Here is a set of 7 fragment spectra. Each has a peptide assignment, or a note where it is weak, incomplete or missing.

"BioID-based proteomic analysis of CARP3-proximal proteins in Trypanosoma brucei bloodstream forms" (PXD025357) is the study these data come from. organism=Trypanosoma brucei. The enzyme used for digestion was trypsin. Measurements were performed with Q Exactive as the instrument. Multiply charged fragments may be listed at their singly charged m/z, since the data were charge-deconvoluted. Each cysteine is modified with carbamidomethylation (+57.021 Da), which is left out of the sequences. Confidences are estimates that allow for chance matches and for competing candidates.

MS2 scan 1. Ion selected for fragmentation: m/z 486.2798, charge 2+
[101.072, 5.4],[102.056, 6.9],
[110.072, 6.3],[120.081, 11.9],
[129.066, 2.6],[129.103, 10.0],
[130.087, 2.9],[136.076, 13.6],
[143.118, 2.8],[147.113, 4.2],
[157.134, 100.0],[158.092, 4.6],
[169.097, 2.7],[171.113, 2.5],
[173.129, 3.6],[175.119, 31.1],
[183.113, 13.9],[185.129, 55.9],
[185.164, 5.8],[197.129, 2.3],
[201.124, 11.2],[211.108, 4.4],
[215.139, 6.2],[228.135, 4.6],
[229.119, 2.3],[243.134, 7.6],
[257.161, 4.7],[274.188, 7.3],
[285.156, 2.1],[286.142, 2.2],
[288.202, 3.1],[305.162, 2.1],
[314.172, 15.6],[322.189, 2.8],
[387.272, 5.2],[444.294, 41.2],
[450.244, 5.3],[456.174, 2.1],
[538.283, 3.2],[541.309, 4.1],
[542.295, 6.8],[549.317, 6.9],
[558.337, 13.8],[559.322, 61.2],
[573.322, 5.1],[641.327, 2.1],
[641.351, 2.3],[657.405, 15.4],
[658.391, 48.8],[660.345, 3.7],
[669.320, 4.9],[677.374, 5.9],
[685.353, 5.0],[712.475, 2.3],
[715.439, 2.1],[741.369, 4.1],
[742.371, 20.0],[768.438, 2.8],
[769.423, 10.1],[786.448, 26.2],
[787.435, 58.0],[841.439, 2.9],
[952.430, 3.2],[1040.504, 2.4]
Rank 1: ALEVN[Deamidated]GLVR 99%
Modified residues: deamidation on N5
Error: +0.3 ppm
Intensity explained: 67%
Precursor neutral mass: 970.545 Da
Peak labels:
[101.072, 5.4] = unassigned,[102.056, 6.9] = imm. E,
[110.072, 6.3] = unassigned,[120.081, 11.9] = unassigned,
[129.066, 2.6] = unassigned,[129.103, 10.0] = unassigned,
[130.087, 2.9] = unassigned,[136.076, 13.6] = unassigned,
[143.118, 2.8] = internal GL-CO,[147.113, 4.2] = unassigned,
[157.134, 100.0] = a2,[158.092, 4.6] = y1-NH3,
[169.097, 2.7] = unassigned,[171.113, 2.5] = internal GL,
[173.129, 3.6] = unassigned,[175.119, 31.1] = y1,
[183.113, 13.9] = unassigned,[185.129, 55.9] = b2,
[185.164, 5.8] = unassigned,[197.129, 2.3] = unassigned,
[201.124, 11.2] = internal EV-CO,[211.108, 4.4] = internal EV-H2O,
[215.139, 6.2] = internal LE-CO,[228.135, 4.6] = unassigned,
[229.119, 2.3] = internal EV,[243.134, 7.6] = internal LE,
[257.161, 4.7] = y2-NH3,[274.188, 7.3] = y2,
[285.156, 2.1] = unassigned,[286.142, 2.2] = internal N[Deamidated]GL,
[288.202, 3.1] = unassigned,[305.162, 2.1] = unassigned,
[314.172, 15.6] = b3,[322.189, 2.8] = unassigned,
[387.272, 5.2] = y3,[444.294, 41.2] = y4,
[450.244, 5.3] = unassigned,[456.174, 2.1] = unassigned,
[538.283, 3.2] = unassigned,[541.309, 4.1] = unassigned,
[542.295, 6.8] = y5-NH3,[549.317, 6.9] = unassigned,
[558.337, 13.8] = unassigned,[559.322, 61.2] = y5,
[573.322, 5.1] = unassigned,[641.327, 2.1] = unassigned,
[641.351, 2.3] = unassigned,[657.405, 15.4] = unassigned,
[658.391, 48.8] = y6,[660.345, 3.7] = unassigned,
[669.320, 4.9] = unassigned,[677.374, 5.9] = unassigned,
[685.353, 5.0] = unassigned,[712.475, 2.3] = unassigned,
[715.439, 2.1] = unassigned,[741.369, 4.1] = unassigned,
[742.371, 20.0] = unassigned,[768.438, 2.8] = unassigned,
[769.423, 10.1] = y7-H2O,[786.448, 26.2] = unassigned,
[787.435, 58.0] = y7,[841.439, 2.9] = unassigned,
[952.430, 3.2] = unassigned,[1040.504, 2.4] = unassigned

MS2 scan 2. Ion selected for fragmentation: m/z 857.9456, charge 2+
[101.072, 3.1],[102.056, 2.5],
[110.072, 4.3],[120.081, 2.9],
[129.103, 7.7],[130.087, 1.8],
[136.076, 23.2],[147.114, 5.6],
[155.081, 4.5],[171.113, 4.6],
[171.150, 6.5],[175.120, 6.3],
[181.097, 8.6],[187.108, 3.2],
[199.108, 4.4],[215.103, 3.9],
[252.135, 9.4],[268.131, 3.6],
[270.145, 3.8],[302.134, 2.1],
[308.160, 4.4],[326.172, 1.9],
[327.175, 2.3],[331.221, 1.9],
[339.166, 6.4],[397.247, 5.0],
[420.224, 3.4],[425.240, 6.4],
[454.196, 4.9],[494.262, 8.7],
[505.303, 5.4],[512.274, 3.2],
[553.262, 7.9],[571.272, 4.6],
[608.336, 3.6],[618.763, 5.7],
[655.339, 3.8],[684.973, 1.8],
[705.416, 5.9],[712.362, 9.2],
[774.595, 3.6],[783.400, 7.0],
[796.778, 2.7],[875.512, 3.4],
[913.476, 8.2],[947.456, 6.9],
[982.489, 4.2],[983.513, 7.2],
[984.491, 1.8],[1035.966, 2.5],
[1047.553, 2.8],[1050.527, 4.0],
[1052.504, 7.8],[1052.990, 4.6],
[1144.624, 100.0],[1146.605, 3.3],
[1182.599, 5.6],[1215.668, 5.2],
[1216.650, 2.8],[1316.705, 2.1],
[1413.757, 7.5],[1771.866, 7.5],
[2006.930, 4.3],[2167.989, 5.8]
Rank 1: VDSPTAPGDAVSITSGIK 75%
Precursor neutral mass: 1713.877 Da
Peak labels:
[101.072, 3.1] = unassigned,[102.056, 2.5] = unassigned,
[110.072, 4.3] = unassigned,[120.081, 2.9] = unassigned,
[129.103, 7.7] = y1-H2O,[130.087, 1.8] = y1-NH3,
[136.076, 23.2] = unassigned,[147.114, 5.6] = y1,
[155.081, 4.5] = unassigned,[171.113, 4.6] = unassigned,
[171.150, 6.5] = unassigned,[175.120, 6.3] = unassigned,
[181.097, 8.6] = unassigned,[187.108, 3.2] = a2,
[199.108, 4.4] = unassigned,[215.103, 3.9] = b2,
[252.135, 9.4] = internal PTA-H2O,[268.131, 3.6] = unassigned,
[270.145, 3.8] = internal PTA,[302.134, 2.1] = b3,
[308.160, 4.4] = unassigned,[326.172, 1.9] = unassigned,
[327.175, 2.3] = unassigned,[331.221, 1.9] = unassigned,
[339.166, 6.4] = unassigned,[397.247, 5.0] = unassigned,
[420.224, 3.4] = unassigned,[425.240, 6.4] = unassigned,
[454.196, 4.9] = unassigned,[494.262, 8.7] = unassigned,
[505.303, 5.4] = y5,[512.274, 3.2] = unassigned,
[553.262, 7.9] = b6-H2O,[571.272, 4.6] = b6,
[608.336, 3.6] = y13 2+,[618.763, 5.7] = unassigned,
[655.339, 3.8] = unassigned,[684.973, 1.8] = unassigned,
[705.416, 5.9] = y7,[712.362, 9.2] = unassigned,
[774.595, 3.6] = unassigned,[783.400, 7.0] = unassigned,
[796.778, 2.7] = unassigned,[875.512, 3.4] = y9,
[913.476, 8.2] = unassigned,[947.456, 6.9] = unassigned,
[982.489, 4.2] = unassigned,[983.513, 7.2] = unassigned,
[984.491, 1.8] = unassigned,[1035.966, 2.5] = unassigned,
[1047.553, 2.8] = y11,[1050.527, 4.0] = unassigned,
[1052.504, 7.8] = unassigned,[1052.990, 4.6] = unassigned,
[1144.624, 100.0] = y12,[1146.605, 3.3] = unassigned,
[1182.599, 5.6] = unassigned,[1215.668, 5.2] = y13,
[1216.650, 2.8] = unassigned,[1316.705, 2.1] = y14,
[1413.757, 7.5] = y15,[1771.866, 7.5] = unassigned,
[2006.930, 4.3] = unassigned,[2167.989, 5.8] = unassigned

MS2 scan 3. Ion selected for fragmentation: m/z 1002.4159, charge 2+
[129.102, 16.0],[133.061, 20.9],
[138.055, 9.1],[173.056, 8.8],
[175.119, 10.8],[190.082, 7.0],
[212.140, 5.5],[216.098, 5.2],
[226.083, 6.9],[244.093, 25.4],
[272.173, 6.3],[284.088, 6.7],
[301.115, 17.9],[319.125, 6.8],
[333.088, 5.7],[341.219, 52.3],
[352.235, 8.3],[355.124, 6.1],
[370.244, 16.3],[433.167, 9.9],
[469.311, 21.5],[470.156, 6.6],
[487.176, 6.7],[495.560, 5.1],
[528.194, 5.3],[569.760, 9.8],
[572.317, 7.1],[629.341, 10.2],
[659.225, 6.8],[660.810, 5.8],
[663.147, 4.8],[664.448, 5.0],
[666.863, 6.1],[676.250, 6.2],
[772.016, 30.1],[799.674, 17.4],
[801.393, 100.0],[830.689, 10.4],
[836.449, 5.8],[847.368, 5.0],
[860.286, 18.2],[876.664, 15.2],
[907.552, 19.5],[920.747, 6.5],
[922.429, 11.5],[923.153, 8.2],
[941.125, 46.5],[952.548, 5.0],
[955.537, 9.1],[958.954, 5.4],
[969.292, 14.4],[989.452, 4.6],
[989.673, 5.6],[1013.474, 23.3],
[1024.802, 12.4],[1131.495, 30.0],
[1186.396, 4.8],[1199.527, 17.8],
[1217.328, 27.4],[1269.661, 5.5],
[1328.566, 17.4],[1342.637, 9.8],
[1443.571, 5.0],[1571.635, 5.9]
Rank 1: KLQVCGDPDGEEN[Deamidated]GANEGN 90%
Modified residues: deamidation on N13
Error: -0.1 ppm
Intensity explained: 47%
Precursor neutral mass: 2002.817 Da
Peak labels:
[129.102, 16.0] = unassigned,[133.061, 20.9] = y1,
[138.055, 9.1] = unassigned,[173.056, 8.8] = y2-NH3,
[175.119, 10.8] = unassigned,[190.082, 7.0] = y2,
[212.140, 5.5] = unassigned,[216.098, 5.2] = unassigned,
[226.083, 6.9] = unassigned,[244.093, 25.4] = internal N[Deamidated]GA,
[272.173, 6.3] = unassigned,[284.088, 6.7] = unassigned,
[301.115, 17.9] = y3-H2O,[319.125, 6.8] = y3,
[333.088, 5.7] = internal CGD,[341.219, 52.3] = internal LQV,
[352.235, 8.3] = b3-H2O,[355.124, 6.1] = unassigned,
[370.244, 16.3] = b3,[433.167, 9.9] = y4,
[469.311, 21.5] = b4,[470.156, 6.6] = unassigned,
[487.176, 6.7] = y5-NH3,[495.560, 5.1] = unassigned,
[528.194, 5.3] = internal PDGEE,[569.760, 9.8] = unassigned,
[572.317, 7.1] = unassigned,[629.341, 10.2] = b5,
[659.225, 6.8] = y7-NH3,[660.810, 5.8] = unassigned,
[663.147, 4.8] = unassigned,[664.448, 5.0] = unassigned,
[666.863, 6.1] = unassigned,[676.250, 6.2] = y7,
[772.016, 30.1] = unassigned,[799.674, 17.4] = unassigned,
[801.393, 100.0] = b7,[830.689, 10.4] = unassigned,
[836.449, 5.8] = unassigned,[847.368, 5.0] = unassigned,
[860.286, 18.2] = unassigned,[876.664, 15.2] = unassigned,
[907.552, 19.5] = unassigned,[920.747, 6.5] = unassigned,
[922.429, 11.5] = unassigned,[923.153, 8.2] = unassigned,
[941.125, 46.5] = unassigned,[952.548, 5.0] = unassigned,
[955.537, 9.1] = unassigned,[958.954, 5.4] = unassigned,
[969.292, 14.4] = unassigned,[989.452, 4.6] = unassigned,
[989.673, 5.6] = unassigned,[1013.474, 23.3] = b9,
[1024.802, 12.4] = unassigned,[1131.495, 30.0] = unassigned,
[1186.396, 4.8] = y12-NH3,[1199.527, 17.8] = b11,
[1217.328, 27.4] = unassigned,[1269.661, 5.5] = unassigned,
[1328.566, 17.4] = b12,[1342.637, 9.8] = unassigned,
[1443.571, 5.0] = unassigned,[1571.635, 5.9] = b15

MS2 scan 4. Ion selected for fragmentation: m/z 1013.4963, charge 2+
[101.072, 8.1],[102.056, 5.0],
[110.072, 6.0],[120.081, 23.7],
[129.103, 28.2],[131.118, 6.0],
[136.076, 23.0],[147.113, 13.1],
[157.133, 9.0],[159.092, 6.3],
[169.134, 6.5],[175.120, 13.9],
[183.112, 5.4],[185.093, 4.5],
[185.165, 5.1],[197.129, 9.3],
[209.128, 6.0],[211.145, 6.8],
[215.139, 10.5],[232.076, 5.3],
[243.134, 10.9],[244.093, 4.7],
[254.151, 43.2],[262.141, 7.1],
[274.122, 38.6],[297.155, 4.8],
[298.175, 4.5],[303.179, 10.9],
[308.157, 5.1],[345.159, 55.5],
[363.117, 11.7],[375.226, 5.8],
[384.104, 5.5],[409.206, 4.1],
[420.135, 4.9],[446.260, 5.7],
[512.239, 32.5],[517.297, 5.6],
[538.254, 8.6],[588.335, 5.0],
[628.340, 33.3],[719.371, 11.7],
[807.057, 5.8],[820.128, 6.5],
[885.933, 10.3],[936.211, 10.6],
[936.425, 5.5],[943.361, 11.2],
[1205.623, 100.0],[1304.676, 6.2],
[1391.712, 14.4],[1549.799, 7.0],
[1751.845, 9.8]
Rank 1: ICAMGTSVGASSAIMAAAIDK with an M+1 precursor 99%
Modified residues: only the fixed ones
Intensity explained: 47%
Precursor neutral mass: 2024.978 Da (M+1 peak)
Peak labels:
[101.072, 8.1] = unassigned,[102.056, 5.0] = unassigned,
[110.072, 6.0] = unassigned,[120.081, 23.7] = unassigned,
[129.103, 28.2] = y1-H2O,[131.118, 6.0] = unassigned,
[136.076, 23.0] = unassigned,[147.113, 13.1] = y1,
[157.133, 9.0] = unassigned,[159.092, 6.3] = unassigned,
[169.134, 6.5] = unassigned,[175.120, 13.9] = unassigned,
[183.112, 5.4] = unassigned,[185.093, 4.5] = unassigned,
[185.165, 5.1] = unassigned,[197.129, 9.3] = unassigned,
[209.128, 6.0] = unassigned,[211.145, 6.8] = unassigned,
[215.139, 10.5] = unassigned,[232.076, 5.3] = internal CA,
[243.134, 10.9] = unassigned,[244.093, 4.7] = unassigned,
[254.151, 43.2] = unassigned,[262.141, 7.1] = y2,
[274.122, 38.6] = b2,[297.155, 4.8] = unassigned,
[298.175, 4.5] = unassigned,[303.179, 10.9] = unassigned,
[308.157, 5.1] = unassigned,[345.159, 55.5] = b3,
[363.117, 11.7] = internal CAM,[375.226, 5.8] = y3,
[384.104, 5.5] = unassigned,[409.206, 4.1] = unassigned,
[420.135, 4.9] = internal CAMG,[446.260, 5.7] = y4,
[512.239, 32.5] = unassigned,[517.297, 5.6] = y5,
[538.254, 8.6] = unassigned,[588.335, 5.0] = y6,
[628.340, 33.3] = unassigned,[719.371, 11.7] = y7,
[807.057, 5.8] = unassigned,[820.128, 6.5] = unassigned,
[885.933, 10.3] = unassigned,[936.211, 10.6] = unassigned,
[936.425, 5.5] = unassigned,[943.361, 11.2] = unassigned,
[1205.623, 100.0] = y13,[1304.676, 6.2] = y14,
[1391.712, 14.4] = y15,[1549.799, 7.0] = y17,
[1751.845, 9.8] = y19

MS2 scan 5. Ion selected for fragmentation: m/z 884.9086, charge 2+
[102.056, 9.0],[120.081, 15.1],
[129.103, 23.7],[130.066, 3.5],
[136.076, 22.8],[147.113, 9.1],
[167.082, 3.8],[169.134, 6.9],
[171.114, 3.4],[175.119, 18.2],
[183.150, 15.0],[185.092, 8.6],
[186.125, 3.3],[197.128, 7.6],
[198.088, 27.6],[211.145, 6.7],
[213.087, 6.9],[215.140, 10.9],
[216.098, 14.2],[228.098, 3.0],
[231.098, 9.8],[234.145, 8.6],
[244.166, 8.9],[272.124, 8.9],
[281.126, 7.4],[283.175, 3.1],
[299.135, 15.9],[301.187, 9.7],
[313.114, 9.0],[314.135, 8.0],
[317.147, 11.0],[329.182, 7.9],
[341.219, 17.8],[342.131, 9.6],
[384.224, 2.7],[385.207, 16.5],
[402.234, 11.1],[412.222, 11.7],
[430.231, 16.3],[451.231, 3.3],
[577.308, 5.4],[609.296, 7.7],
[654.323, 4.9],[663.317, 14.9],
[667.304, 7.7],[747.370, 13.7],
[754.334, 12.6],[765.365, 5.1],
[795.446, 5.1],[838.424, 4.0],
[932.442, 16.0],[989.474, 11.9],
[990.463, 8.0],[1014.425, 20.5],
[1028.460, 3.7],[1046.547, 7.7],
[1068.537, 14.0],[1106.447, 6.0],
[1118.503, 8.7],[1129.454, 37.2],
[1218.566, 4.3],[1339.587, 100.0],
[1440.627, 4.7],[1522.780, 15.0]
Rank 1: GSALTPIN[Deamidated]MESGNFDSK 99%
Modified residues: deamidation on N8
Error: +2.3 ppm
Intensity explained: 46%
Precursor neutral mass: 1767.803 Da
Peak labels:
[102.056, 9.0] = imm. E,[120.081, 15.1] = imm. F,
[129.103, 23.7] = y1-H2O,[130.066, 3.5] = unassigned,
[136.076, 22.8] = unassigned,[147.113, 9.1] = y1,
[167.082, 3.8] = unassigned,[169.134, 6.9] = unassigned,
[171.114, 3.4] = unassigned,[175.119, 18.2] = unassigned,
[183.150, 15.0] = unassigned,[185.092, 8.6] = unassigned,
[186.125, 3.3] = unassigned,[197.128, 7.6] = unassigned,
[198.088, 27.6] = b3-H2O,[211.145, 6.7] = unassigned,
[213.087, 6.9] = unassigned,[215.140, 10.9] = unassigned,
[216.098, 14.2] = b3,[228.098, 3.0] = unassigned,
[231.098, 9.8] = unassigned,[234.145, 8.6] = y2,
[244.166, 8.9] = unassigned,[272.124, 8.9] = unassigned,
[281.126, 7.4] = unassigned,[283.175, 3.1] = unassigned,
[299.135, 15.9] = unassigned,[301.187, 9.7] = a4,
[313.114, 9.0] = unassigned,[314.135, 8.0] = unassigned,
[317.147, 11.0] = unassigned,[329.182, 7.9] = b4,
[341.219, 17.8] = unassigned,[342.131, 9.6] = unassigned,
[384.224, 2.7] = unassigned,[385.207, 16.5] = unassigned,
[402.234, 11.1] = a5,[412.222, 11.7] = b5-H2O,
[430.231, 16.3] = b5,[451.231, 3.3] = unassigned,
[577.308, 5.4] = unassigned,[609.296, 7.7] = unassigned,
[654.323, 4.9] = unassigned,[663.317, 14.9] = unassigned,
[667.304, 7.7] = y6,[747.370, 13.7] = unassigned,
[754.334, 12.6] = y7,[765.365, 5.1] = unassigned,
[795.446, 5.1] = unassigned,[838.424, 4.0] = unassigned,
[932.442, 16.0] = unassigned,[989.474, 11.9] = unassigned,
[990.463, 8.0] = unassigned,[1014.425, 20.5] = y9,
[1028.460, 3.7] = unassigned,[1046.547, 7.7] = unassigned,
[1068.537, 14.0] = unassigned,[1106.447, 6.0] = unassigned,
[1118.503, 8.7] = unassigned,[1129.454, 37.2] = y10,
[1218.566, 4.3] = unassigned,[1339.587, 100.0] = y12,
[1440.627, 4.7] = y13,[1522.780, 15.0] = unassigned

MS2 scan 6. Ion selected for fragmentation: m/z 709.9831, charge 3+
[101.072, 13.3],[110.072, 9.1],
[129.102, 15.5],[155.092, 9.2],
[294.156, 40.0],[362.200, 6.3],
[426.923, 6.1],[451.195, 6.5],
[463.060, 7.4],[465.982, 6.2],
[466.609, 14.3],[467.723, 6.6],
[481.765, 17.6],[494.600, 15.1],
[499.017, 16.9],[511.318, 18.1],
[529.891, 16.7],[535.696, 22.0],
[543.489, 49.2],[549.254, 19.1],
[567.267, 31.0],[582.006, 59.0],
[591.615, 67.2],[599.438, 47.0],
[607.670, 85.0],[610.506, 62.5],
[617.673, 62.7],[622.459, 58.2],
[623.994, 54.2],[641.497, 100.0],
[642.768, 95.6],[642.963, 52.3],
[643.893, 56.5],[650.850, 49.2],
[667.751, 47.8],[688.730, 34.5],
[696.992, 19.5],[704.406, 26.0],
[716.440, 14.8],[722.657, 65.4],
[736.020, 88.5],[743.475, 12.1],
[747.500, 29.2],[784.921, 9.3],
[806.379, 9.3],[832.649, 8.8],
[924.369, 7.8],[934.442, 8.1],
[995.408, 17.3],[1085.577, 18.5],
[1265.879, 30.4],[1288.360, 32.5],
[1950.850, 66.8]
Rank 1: [Formyl]-HKPAESQQQAAETEGSCNK 30%
Precursor neutral mass: 2126.927 Da
Peak labels:
[101.072, 13.3] = imm. Q,[110.072, 9.1] = imm. H,
[129.102, 15.5] = y1-H2O,[155.092, 9.2] = unassigned,
[294.156, 40.0] = b2,[362.200, 6.3] = unassigned,
[426.923, 6.1] = unassigned,[451.195, 6.5] = unassigned,
[463.060, 7.4] = unassigned,[465.982, 6.2] = unassigned,
[466.609, 14.3] = unassigned,[467.723, 6.6] = b8 2+,
[481.765, 17.6] = unassigned,[494.600, 15.1] = unassigned,
[499.017, 16.9] = unassigned,[511.318, 18.1] = unassigned,
[529.891, 16.7] = unassigned,[535.696, 22.0] = unassigned,
[543.489, 49.2] = unassigned,[549.254, 19.1] = unassigned,
[567.267, 31.0] = b10 2+,[582.006, 59.0] = unassigned,
[591.615, 67.2] = unassigned,[599.438, 47.0] = unassigned,
[607.670, 85.0] = unassigned,[610.506, 62.5] = unassigned,
[617.673, 62.7] = unassigned,[622.459, 58.2] = unassigned,
[623.994, 54.2] = unassigned,[641.497, 100.0] = unassigned,
[642.768, 95.6] = unassigned,[642.963, 52.3] = unassigned,
[643.893, 56.5] = unassigned,[650.850, 49.2] = unassigned,
[667.751, 47.8] = unassigned,[688.730, 34.5] = unassigned,
[696.992, 19.5] = unassigned,[704.406, 26.0] = unassigned,
[716.440, 14.8] = unassigned,[722.657, 65.4] = unassigned,
[736.020, 88.5] = unassigned,[743.475, 12.1] = unassigned,
[747.500, 29.2] = unassigned,[784.921, 9.3] = unassigned,
[806.379, 9.3] = b7,[832.649, 8.8] = unassigned,
[924.369, 7.8] = y8,[934.442, 8.1] = b8,
[995.408, 17.3] = y9,[1085.577, 18.5] = unassigned,
[1265.879, 30.4] = unassigned,[1288.360, 32.5] = unassigned,
[1950.850, 66.8] = unassigned

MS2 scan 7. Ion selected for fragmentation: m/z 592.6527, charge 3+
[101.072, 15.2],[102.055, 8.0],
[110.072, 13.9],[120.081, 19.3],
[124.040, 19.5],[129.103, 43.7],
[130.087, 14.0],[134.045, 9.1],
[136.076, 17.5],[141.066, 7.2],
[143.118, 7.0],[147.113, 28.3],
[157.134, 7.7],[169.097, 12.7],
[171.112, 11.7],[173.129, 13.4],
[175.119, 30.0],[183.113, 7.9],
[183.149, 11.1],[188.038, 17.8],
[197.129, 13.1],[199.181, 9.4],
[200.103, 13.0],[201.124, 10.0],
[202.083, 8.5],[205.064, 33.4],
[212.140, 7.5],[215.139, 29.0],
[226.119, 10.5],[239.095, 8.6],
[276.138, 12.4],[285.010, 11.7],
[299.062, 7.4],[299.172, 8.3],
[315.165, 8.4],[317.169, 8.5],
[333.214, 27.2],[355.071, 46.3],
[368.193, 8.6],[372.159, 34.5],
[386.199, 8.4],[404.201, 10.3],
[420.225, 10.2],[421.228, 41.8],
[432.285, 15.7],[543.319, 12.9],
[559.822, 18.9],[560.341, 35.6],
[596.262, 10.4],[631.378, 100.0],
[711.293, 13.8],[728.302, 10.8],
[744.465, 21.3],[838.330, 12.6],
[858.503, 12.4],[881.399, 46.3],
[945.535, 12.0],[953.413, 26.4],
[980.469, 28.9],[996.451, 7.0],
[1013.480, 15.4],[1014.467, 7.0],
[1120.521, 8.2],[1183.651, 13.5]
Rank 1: ELM[Oxidation]KPSQSNIAQVSVK with an M+1 precursor 99%
Modified residues: oxidation on M3
Intensity explained: 40%
Precursor neutral mass: 1774.936 Da (M+1 peak)
Peak labels:
[101.072, 15.2] = imm. Q,[102.055, 8.0] = a1,
[110.072, 13.9] = unassigned,[120.081, 19.3] = unassigned,
[124.040, 19.5] = unassigned,[129.103, 43.7] = y1-H2O,
[130.087, 14.0] = y1-NH3,[134.045, 9.1] = unassigned,
[136.076, 17.5] = unassigned,[141.066, 7.2] = unassigned,
[143.118, 7.0] = unassigned,[147.113, 28.3] = y1,
[157.134, 7.7] = unassigned,[169.097, 12.7] = unassigned,
[171.112, 11.7] = unassigned,[173.129, 13.4] = unassigned,
[175.119, 30.0] = unassigned,[183.113, 7.9] = unassigned,
[183.149, 11.1] = unassigned,[188.038, 17.8] = unassigned,
[197.129, 13.1] = unassigned,[199.181, 9.4] = unassigned,
[200.103, 13.0] = unassigned,[201.124, 10.0] = unassigned,
[202.083, 8.5] = unassigned,[205.064, 33.4] = unassigned,
[212.140, 7.5] = unassigned,[215.139, 29.0] = a2,
[226.119, 10.5] = unassigned,[239.095, 8.6] = unassigned,
[276.138, 12.4] = unassigned,[285.010, 11.7] = unassigned,
[299.062, 7.4] = unassigned,[299.172, 8.3] = internal NIA,
[315.165, 8.4] = internal SNI,[317.169, 8.5] = unassigned,
[333.214, 27.2] = y3,[355.071, 46.3] = unassigned,
[368.193, 8.6] = unassigned,[372.159, 34.5] = b3-H2O,
[386.199, 8.4] = unassigned,[404.201, 10.3] = unassigned,
[420.225, 10.2] = unassigned,[421.228, 41.8] = unassigned,
[432.285, 15.7] = y4,[543.319, 12.9] = y5-NH3,
[559.822, 18.9] = unassigned,[560.341, 35.6] = y5,
[596.262, 10.4] = unassigned,[631.378, 100.0] = y6,
[711.293, 13.8] = unassigned,[728.302, 10.8] = unassigned,
[744.465, 21.3] = y7,[838.330, 12.6] = unassigned,
[858.503, 12.4] = y8,[881.399, 46.3] = unassigned,
[945.535, 12.0] = y9,[953.413, 26.4] = unassigned,
[980.469, 28.9] = unassigned,[996.451, 7.0] = unassigned,
[1013.480, 15.4] = b9-H2O,[1014.467, 7.0] = b9-NH3,
[1120.521, 8.2] = unassigned,[1183.651, 13.5] = unassigned